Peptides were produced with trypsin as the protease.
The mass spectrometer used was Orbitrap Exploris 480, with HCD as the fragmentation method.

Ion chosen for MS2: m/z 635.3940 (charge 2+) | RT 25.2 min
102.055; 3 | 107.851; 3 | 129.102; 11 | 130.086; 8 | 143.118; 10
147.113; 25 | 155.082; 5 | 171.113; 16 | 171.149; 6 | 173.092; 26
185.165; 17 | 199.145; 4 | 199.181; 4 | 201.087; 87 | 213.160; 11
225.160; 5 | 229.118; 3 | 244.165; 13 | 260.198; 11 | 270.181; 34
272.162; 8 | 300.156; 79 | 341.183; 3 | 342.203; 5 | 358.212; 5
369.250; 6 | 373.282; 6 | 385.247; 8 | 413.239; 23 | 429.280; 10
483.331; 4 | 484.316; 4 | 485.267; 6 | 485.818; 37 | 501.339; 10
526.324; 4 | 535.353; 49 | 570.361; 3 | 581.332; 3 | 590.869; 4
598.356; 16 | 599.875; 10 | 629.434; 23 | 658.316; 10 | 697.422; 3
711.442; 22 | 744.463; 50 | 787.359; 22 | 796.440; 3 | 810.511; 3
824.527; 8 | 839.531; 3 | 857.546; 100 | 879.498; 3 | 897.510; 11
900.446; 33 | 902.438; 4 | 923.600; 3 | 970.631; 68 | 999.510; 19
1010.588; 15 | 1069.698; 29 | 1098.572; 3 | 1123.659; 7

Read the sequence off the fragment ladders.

Precursor record: m/z 635.3940 | charge 2+ | neutral mass 1268.773 Da.

y ions: C-terminus first, starting mass water plus a proton (19.018):
y1 147.113: +128.095 = K
y2 260.198: +113.085 = L/I
y3 373.282: +113.084 = L/I
y4 501.339: +128.057 = Q
y5 629.434: +128.095 = K
y6 744.463: +115.029 = D
y7 857.546: +113.083 = L/I
y8 970.631: +113.085 = L/I
y9 1069.698: +99.067 = V
Interval from the last y ion to the full peptide (MH+): 200.08 = possibly A + E (order not shown)

The b series is read from the N-terminus and starts from a proton (1.007):
b2 201.087: +200.080 = possibly A + E, or C + P (order not shown)
b3 300.156: +99.069 = V
b4 413.239: +113.083 = L/I
b5 526.324: +113.085 = L/I
b 897.510: +371.186 = residues left unassigned
b 1010.588: +113.078 = L/I
Beyond the last b ion, up to the whole peptide (MH+, less water): 241.18 = possibly K + L/I (order not shown)

Result: <gap 200.080>VLLDKQLLK, incomplete where a mass is shown. Leu and Ile weigh the same, so both are written L.

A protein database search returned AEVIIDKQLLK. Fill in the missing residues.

AE accounts for the 200.080 gap (calc. 200.080).
Total: 1268.770 Da calculated, 1268.773 Da from the precursor.

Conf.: 99%
Peak assignments:
  857.546 y_7
  201.087 b_2
  300.156 b_3
  970.631 y_8
  744.463 y_6
  535.353 y_9++
  485.818 y_8++
  1069.698 y_9
  173.092 a_2
  147.113 y_1
  413.239 b_4
  629.434 y_5
  185.165 internal VI-CO
  1010.588 b_9
  129.102 y_1-H2O
  897.510 b_8
  260.198 y_2
  213.160 internal VI
  429.280 y_7++
  599.875 y_10++
  501.339 y_4
  130.086 y_1-NH3
  385.247 a_4
  272.162 a_3
  373.282 y_3
  342.203 internal EVI
  483.331 y_4-H2O
  590.869 y_10-H2O++
  484.316 y_4-NH3
  526.324 b_5
  839.531 y_7-H2O
  229.118 internal EV
  102.055 immonium E
  879.498 b_8-H2O
Probably mixed in: GLVVLENDANPK, charge 2, m/z 634.85; its peaks: b_2 171.113, y_2 244.165, b_3 270.181, y_3 358.212, b_4 369.250, y_6 658.316, y_7 787.359, y_8 900.446, y_9 999.510